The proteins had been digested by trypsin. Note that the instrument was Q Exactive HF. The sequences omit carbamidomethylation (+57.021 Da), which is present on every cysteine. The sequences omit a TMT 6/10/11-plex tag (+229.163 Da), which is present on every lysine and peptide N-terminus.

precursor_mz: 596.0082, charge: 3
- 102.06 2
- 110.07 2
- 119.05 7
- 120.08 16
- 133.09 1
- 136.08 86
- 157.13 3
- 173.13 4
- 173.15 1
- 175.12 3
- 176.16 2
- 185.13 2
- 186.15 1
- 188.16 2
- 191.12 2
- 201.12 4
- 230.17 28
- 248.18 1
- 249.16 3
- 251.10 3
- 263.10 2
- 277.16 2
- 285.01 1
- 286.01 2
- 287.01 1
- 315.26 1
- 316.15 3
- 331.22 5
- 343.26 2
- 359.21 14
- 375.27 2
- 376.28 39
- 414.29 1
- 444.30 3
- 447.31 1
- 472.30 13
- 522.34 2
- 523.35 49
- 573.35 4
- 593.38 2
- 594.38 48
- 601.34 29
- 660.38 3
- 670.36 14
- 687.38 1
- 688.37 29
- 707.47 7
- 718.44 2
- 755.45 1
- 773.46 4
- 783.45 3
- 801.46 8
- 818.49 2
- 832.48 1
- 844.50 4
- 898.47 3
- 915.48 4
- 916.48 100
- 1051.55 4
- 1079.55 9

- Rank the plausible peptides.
  1. ELESLDYLAFK: very high

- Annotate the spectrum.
  - 102.06: immonium E
- 120.08: immonium F
- 136.08: immonium Y
- 157.13: internal LA-CO
- 173.13: internal SL-CO
- 185.13: internal LA
- 201.12: internal SL
- 230.17: tag ion
- 249.16: internal YL-CO
- 277.16: internal YL
- 316.15: internal SLD
- 331.22: a1
- 359.21: b1
- 376.28: y1
- 444.30: a2
- 472.30: b2
- 523.35: y2
- 573.35: a3
- 594.38: y3
- 601.34: b3
- 660.38: a4
- 670.36: b4-H2O
- 688.37: b4
- 707.47: y4
- 773.46: a5
- 783.45: b5-H2O
- 801.46: b5
- 898.47: b6-H2O
- 916.48: b6
- 1051.55: a7
- 1079.55: b7